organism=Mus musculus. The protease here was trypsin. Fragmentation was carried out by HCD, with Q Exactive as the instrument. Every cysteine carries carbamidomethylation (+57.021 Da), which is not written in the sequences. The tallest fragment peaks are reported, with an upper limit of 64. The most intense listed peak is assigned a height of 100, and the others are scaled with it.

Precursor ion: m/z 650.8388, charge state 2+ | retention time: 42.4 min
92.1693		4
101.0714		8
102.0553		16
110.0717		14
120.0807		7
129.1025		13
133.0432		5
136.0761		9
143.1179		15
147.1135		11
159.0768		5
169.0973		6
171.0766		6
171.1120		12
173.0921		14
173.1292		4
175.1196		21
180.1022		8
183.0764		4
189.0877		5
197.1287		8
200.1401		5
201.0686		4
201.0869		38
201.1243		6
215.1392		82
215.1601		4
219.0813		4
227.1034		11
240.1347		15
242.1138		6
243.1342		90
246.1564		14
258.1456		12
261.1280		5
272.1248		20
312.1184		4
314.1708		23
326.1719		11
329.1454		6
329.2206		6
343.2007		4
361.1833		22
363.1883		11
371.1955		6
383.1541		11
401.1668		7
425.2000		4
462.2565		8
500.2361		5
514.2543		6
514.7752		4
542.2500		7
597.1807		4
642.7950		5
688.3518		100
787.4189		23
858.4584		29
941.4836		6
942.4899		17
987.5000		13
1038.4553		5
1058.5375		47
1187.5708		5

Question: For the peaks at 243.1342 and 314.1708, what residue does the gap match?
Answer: Observed 71.0366, residue mass 71.0371, matched to alanine (A).

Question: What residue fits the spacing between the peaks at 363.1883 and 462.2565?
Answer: The residue mass of valine (V) is 99.0684, which matches the gap of 99.0682.

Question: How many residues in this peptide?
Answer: A total of 12 residues.

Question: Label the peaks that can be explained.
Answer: 147.1135 = y1; 363.1883 = y3; 462.2565 = y4; 688.3518 = y6; 787.4189 = y7; 858.4584 = y8; 987.5000 = y9; 1058.5375 = y10; 1187.5708 = y11; 243.1342 = b2; 314.1708 = b3; 514.2543 = b5; 129.1025 = y1-H2O; 258.1456 = y2-H2O; 425.2000 = b4-H2O; 215.1392 = a2; 143.1179 = internal AV-CO; 171.1120 = internal AV; 173.0921 = internal EA-CO; 183.0764 = internal EA-H2O; 197.1287 = internal VP; 201.0869 = internal EA; 227.1034 = internal PE; 272.1248 = internal AEA; 326.1719 = internal VPE; 371.1955 = internal AEAV; 401.1668 = internal EAEA; 542.2500 = internal PEVSE; 102.0553 = imm. E

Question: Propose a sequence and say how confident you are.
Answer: LEAEAVPEVSEK 0.99

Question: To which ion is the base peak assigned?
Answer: The peak at m/z 688.3518 belongs to y6, i.e. the last 6 residues (PEVSEK), charge 1+.

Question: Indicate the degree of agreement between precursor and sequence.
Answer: The error is +5.6 ppm, given a calculated m/z of 650.8352.

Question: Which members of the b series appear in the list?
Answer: b2, b3 and b5.

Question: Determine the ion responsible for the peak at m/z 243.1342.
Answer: Ion b2 is the peak at m/z 243.1342: the first 2 residues (LE), charge 1+.